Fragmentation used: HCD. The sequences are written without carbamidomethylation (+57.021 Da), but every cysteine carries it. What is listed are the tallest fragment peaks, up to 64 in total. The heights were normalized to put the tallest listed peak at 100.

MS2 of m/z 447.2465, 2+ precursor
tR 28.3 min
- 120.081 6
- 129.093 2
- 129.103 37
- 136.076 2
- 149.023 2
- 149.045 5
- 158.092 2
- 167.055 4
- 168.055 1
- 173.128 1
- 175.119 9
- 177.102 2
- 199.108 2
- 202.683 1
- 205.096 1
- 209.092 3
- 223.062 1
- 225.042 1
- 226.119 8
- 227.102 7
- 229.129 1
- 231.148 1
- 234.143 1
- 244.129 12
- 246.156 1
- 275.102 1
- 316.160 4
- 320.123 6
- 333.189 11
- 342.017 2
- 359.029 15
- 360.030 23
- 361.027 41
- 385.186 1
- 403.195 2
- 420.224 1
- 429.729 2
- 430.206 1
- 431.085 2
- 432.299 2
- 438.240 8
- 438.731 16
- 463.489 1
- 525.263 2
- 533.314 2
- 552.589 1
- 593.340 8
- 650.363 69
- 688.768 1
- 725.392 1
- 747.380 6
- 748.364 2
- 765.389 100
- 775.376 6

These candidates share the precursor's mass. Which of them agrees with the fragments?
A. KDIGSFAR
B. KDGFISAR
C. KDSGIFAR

B (KDGFISAR). For the b and y ions, the match counts are 5 for A, 7 for B and 5 for C.

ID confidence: confident
Assigned peaks:
120.081 F immonium
158.092 y1-NH3+
175.119 y1+
177.102 GF-CO internal
205.096 GF internal
226.119 b2-H2O+
227.102 b2-NH3+
229.129 y2-NH3+
244.129 b2+
246.156 y2+
316.160 y3-NH3+
320.123 DGF internal
333.189 y3+
430.206 b4-H2O+
438.240 parent-H2O++
438.731 parent-NH3++
593.340 y5+
650.363 y6+
747.380 y7-H2O+
748.364 y7-NH3+
765.389 y7+